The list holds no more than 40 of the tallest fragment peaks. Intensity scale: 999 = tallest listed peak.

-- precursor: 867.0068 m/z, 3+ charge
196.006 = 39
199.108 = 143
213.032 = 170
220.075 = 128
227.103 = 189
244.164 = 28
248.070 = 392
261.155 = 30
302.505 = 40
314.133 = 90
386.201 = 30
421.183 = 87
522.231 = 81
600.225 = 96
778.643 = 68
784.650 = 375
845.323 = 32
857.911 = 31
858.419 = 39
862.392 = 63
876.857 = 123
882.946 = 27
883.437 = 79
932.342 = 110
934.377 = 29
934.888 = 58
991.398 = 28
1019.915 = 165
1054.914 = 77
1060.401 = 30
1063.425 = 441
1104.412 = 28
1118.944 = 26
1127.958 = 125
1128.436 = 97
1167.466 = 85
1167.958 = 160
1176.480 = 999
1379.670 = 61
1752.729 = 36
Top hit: SC[Carbamidomethyl]PESGNDSGRFNMQSC[Carbamidomethyl]YTC[Carbamidomethyl]NK (very high)
Modifications: carbamidomethylation on C2, carbamidomethylation on C17 and carbamidomethylation on C20
Monoisotopic mass: 2597.9992 Da
Precursor mass error: -0.2 ppm
Backbone bonds with an ion: 13 of 21
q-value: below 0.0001
From protein: CCHC-type domain-containing protein (100114151, A0A7M7HBL7)
Position in protein: 106-127
Taxon: Nasonia vitripennis
Neutral mass: 2597.999 Da
Identified fragments:
199.108	int PE-CO
220.075	a2
227.103	int PE
248.070	b2
261.155	y2
314.133	int PES
421.183	y3
522.231	y4
600.225	int PESGND
784.650	y20³⁺
845.323	y6
876.857	y14²⁺
932.342	y7
934.377	y15²⁺
991.398	y16²⁺
1019.915	y17²⁺
1054.914	y18-NH3²⁺
1060.401	y8
1063.425	y18²⁺
1118.944	y19-H2O²⁺
1127.958	y19²⁺
1167.466	y20-H2O²⁺
1167.958	y20-NH3²⁺
1176.480	y20²⁺
1752.729	y14

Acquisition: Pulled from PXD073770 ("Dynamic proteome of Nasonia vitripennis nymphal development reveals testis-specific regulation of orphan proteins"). Organism of origin: Nasonia vitripennis. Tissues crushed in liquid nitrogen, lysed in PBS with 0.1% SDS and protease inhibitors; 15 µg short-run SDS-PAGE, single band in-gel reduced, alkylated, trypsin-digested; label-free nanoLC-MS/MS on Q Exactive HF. Cleavage enzyme: trypsin. Measurements were performed with Q Exactive HF as the instrument.